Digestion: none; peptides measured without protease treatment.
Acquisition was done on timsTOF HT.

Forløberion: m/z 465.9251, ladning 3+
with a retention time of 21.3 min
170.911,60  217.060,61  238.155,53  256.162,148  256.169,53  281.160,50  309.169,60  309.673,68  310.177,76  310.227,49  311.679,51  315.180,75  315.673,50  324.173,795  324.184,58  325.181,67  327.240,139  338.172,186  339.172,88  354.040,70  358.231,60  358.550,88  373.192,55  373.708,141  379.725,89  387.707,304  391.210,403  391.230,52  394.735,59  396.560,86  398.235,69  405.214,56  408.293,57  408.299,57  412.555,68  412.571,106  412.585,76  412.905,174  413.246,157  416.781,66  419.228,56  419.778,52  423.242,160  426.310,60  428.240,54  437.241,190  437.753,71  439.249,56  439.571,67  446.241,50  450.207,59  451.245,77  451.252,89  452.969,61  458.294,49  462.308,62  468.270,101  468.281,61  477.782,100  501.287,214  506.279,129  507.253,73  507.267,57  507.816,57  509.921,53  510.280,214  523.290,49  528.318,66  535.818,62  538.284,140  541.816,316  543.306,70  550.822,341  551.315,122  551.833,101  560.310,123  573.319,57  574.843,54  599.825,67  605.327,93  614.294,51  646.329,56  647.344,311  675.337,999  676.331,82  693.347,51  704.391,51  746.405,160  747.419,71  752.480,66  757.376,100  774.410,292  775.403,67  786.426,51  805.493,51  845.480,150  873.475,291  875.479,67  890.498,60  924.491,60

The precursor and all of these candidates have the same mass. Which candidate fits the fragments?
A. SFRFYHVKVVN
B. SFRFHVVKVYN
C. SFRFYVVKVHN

Selected: B, SFRFHVVKVYN. For the b and y ions, the match counts are 2 for A, 11 for B and 2 for C.

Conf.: 0.99
Fragment ions:
y5 2+ 311.68
int VVK 327.24
b5 2+ 338.17
b6 2+ 387.71
b3 391.21
int VVKV 426.31
b7-H2O 2+ 428.24
b7 2+ 437.24
int FRF 451.25
b8 2+ 501.29
y4 523.29
b9-H2O 2+ 541.82
b9 2+ 550.82
y5-NH3 605.33
a5 647.34
b5 675.34
b6-NH3 757.38
b6 774.41
a7 845.48
b7 873.48